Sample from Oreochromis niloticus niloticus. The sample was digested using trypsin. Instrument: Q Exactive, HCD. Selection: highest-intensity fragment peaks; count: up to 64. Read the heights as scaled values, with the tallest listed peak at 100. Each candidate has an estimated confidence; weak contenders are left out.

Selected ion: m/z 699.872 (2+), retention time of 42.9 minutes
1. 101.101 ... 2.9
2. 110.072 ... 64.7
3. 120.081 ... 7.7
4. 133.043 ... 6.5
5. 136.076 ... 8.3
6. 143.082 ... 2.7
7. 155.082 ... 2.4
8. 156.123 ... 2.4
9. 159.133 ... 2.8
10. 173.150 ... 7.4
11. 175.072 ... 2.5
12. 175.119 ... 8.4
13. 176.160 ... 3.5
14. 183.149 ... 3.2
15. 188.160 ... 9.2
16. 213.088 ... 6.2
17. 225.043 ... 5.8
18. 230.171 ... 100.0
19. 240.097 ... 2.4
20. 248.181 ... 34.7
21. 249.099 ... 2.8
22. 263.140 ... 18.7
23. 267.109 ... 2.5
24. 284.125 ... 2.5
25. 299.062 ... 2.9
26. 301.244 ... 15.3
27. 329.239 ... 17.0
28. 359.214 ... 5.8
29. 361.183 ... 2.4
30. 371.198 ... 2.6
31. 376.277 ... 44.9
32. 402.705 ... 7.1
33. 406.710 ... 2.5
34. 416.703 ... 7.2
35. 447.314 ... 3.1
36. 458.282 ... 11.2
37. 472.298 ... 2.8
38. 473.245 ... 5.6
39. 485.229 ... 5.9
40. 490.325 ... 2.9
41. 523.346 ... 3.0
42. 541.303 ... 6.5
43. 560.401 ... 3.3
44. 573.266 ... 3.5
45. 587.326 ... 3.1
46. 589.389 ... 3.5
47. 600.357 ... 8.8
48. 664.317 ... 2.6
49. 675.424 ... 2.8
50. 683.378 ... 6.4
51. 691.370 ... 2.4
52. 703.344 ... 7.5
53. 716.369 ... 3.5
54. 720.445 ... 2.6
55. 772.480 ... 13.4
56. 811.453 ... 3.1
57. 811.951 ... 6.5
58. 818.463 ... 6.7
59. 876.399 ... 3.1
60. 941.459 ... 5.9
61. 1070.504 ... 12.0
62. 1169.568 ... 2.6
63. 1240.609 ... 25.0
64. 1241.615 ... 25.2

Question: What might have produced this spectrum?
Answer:
1) (tmt)-VEEEC(cam)FK(tmt) - 99%

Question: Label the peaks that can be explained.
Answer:
immonium F: 120.081
immonium C(cam): 133.043
cleaved tag: 230.171
a1: 301.244
b1: 329.239
y1: 376.277
y4(2+): 406.710
b2: 458.282
y2: 523.346
b3: 587.326
y3: 683.378
b4: 716.369
b5: 876.399
y5: 941.459
y6: 1070.504

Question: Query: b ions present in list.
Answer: b1, b2, b3, b4 and b5.

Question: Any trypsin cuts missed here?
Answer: Zero.